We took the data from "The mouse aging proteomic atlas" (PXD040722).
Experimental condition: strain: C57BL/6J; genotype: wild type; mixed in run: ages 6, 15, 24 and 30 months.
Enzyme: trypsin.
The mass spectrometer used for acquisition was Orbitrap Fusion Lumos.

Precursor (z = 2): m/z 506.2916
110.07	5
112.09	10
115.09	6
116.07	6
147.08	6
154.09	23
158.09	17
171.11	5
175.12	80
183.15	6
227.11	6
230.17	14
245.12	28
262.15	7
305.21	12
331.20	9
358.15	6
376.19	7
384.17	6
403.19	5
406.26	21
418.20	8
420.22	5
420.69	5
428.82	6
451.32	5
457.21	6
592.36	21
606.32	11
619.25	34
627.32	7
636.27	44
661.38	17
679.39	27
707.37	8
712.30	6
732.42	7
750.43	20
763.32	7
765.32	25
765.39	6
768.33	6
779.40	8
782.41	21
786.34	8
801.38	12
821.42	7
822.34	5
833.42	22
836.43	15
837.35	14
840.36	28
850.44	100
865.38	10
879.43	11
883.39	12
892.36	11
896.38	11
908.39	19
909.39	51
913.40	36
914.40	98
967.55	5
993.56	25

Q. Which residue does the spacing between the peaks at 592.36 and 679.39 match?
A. The interval measures 87.03 and matches serine (S), residue mass 87.03.

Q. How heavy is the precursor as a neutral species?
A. Applying (m/z − 1.00728) × 2 yields 1010.569 Da.

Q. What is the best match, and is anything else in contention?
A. [TMTpro]-TVSSASR (very likely, 95%)

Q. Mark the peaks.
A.
| m/z | ion |
|---|---|
| 112.09 | R-17 immonium |
| 158.09 | y1-17 |
| 175.12 | y1 |
| 245.12 | y2-17 |
| 262.15 | y2 |
| 305.21 | intact tag |
| 403.19 | y4-17 |
| 406.26 | b1 |
| 420.22 | y4 |
| 592.36 | b3 |
| 606.32 | y6 |
| 661.38 | b4-18 |
| 679.39 | b4 |
| 732.42 | b5-18 |
| 750.43 | b5 |